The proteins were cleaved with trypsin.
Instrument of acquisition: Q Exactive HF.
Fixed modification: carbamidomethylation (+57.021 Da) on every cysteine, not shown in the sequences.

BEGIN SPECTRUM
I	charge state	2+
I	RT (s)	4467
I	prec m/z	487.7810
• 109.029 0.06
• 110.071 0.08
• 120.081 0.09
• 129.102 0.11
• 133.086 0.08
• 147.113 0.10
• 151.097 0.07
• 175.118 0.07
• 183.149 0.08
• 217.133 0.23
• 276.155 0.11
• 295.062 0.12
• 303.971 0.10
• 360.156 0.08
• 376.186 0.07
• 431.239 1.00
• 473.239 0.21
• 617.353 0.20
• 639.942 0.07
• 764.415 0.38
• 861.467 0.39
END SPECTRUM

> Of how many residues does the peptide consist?
Residue count: 8.

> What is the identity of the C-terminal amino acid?
Lysine (K)

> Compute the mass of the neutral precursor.
Applying (m/z − 1.00728) × 2 yields 973.547 Da.

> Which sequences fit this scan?
- IPFDLLEK, probability 0.98

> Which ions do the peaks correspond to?
120.08 F immonium | 129.10 y1-H2O+ | 147.11 y1+ | 183.15 a2+ | 276.16 y2+ | 360.16 PFD internal | 376.19 FDL internal | 431.24 y7++ | 473.24 b4+ | 617.35 y5+ | 764.42 y6+ | 861.47 y7+

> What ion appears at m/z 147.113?
The identity of the m/z 147.113 peak is y1+: the last residue (K), charge 1+.

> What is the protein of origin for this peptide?
GRB10-interacting GYF protein 2 (Gigyf2, Q6Y7W8), residues 58 to 65.